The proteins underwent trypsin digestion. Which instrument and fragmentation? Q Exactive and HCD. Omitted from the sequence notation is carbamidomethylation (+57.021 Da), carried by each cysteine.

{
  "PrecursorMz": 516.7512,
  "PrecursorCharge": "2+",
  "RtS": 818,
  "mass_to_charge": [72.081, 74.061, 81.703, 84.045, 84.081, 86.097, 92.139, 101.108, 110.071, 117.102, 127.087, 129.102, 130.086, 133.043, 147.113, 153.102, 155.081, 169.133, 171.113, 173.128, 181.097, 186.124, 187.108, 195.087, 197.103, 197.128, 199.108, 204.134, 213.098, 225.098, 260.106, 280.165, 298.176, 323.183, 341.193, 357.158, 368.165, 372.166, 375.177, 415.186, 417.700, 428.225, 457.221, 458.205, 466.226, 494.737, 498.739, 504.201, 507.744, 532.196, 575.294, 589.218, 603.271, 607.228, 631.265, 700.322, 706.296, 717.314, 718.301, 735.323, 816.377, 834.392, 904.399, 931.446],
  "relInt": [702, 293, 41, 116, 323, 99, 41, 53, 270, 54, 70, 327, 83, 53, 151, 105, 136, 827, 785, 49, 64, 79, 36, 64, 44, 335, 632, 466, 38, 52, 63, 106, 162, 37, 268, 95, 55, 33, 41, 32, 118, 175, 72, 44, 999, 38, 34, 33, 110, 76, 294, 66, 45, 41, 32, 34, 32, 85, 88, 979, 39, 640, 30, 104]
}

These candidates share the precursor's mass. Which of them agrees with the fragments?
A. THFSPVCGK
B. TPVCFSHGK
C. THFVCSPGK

B, TPVCFSHGK. For the b and y ions, the match counts are 5 for A, 15 for B and 5 for C.

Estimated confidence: confident
Ion assignments: 466.226 = y8^2; 735.323 = y6; 169.133 = int. PV-CO; 171.113 = a2; 72.081 = imm V; 834.392 = y7; 199.108 = b2; 204.134 = y2; 197.128 = int. PV; 129.102 = y1-H2O; 84.081 = imm K-NH3; 575.294 = y5; 74.061 = a1; 110.071 = imm H; 341.193 = y3; 428.225 = y4; 298.176 = b3; 147.113 = y1; 417.700 = y7^2; 507.744 = precursor-H2O^2; 280.165 = b3-H2O; 931.446 = y8; 357.158 = int. PVC; 718.301 = y6-NH3; 717.314 = y6-H2O; 130.086 = y1-NH3; 186.124 = y2-H2O; 532.196 = int. CFSH; 457.221 = y8-H2O^2; 181.097 = b2-H2O; 195.087 = int. HG; 260.106 = int. VC; 368.165 = y6^2; 101.108 = imm K; 133.043 = imm C(cam); 225.098 = int. SH; 197.103 = int. SH-CO; 458.205 = b4; 816.377 = y7-H2O; 323.183 = y3-H2O; 187.108 = y2-NH3; 372.166 = int. FSH; 415.186 = b7^2